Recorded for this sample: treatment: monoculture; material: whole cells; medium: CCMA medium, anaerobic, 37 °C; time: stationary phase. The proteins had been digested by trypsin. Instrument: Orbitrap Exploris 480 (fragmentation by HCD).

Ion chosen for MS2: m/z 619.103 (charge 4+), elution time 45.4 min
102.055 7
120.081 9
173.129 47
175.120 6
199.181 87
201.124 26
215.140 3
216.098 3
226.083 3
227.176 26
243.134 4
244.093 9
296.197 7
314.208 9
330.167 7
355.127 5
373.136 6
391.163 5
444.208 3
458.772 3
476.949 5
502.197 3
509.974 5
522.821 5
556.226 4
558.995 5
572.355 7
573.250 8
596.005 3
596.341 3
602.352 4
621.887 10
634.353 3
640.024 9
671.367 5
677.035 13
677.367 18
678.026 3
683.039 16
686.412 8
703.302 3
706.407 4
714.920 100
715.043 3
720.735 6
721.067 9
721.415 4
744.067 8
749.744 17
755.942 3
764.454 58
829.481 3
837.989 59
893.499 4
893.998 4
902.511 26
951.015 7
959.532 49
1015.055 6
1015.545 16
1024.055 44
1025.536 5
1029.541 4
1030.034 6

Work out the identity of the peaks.
175.120 is y1, 458.772 is y8^2, 522.821 is y9^2, 572.355 is y10^2, 621.887 is y11^2, 686.412 is y12^2, 714.920 is y13^2, 476.949 is y13^3, 764.454 is y14^2, 509.974 is y14^3, 837.989 is y15^2, 558.995 is y15^3, 902.511 is y16^2, 959.532 is y17^2, 640.024 is y17^3, 1024.055 is y18^2, 683.039 is y18^3, 720.735 is y19^3, 749.744 is y20^3, 227.176 is b2, 314.208 is b3, 1015.545 is b19^2, 706.407 is y13-NH3^2, 755.942 is y14-NH3^2, 829.481 is y15-NH3^2, 893.499 is y16-H2O^2, 893.998 is y16-NH3^2, 951.015 is y17-NH3^2, 1015.055 is y18-H2O^2, 296.197 is b3-H2O, 199.181 is a2, 173.129 is internal-IS-CO, 201.124 is internal-IS, 215.140 is internal-LE-CO, 216.098 is internal-NT, 226.083 is internal-EN-H2O, 243.134 is internal-LE, 244.093 is internal-EN, 330.167 is internal-SLE, 355.127 is internal-ENE-H2O, 373.136 is internal-ENE, 391.163 is internal-NEF, 444.208 is internal-SLEN, 102.055 is imm. E, 120.081 is imm. F, 721.067 is y19^3 iso1

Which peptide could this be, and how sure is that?
1) LISLENEFVGEVVKNTVASIRR (confidence 99%)

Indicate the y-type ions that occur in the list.
y1, y8, y9, y10, y11, y12, y13, y14, y15, y16, y17, y18, y19 and y20.

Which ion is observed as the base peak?
At m/z 714.920: y13^2, corresponding to the last 13 residues (GEVVKNTVASIRR), charge 2+.

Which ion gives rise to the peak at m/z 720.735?
The signal at m/z 720.735 corresponds to y19^3, namely the last 19 residues (LENEFVGEVVKNTVASIRR), charge 3+.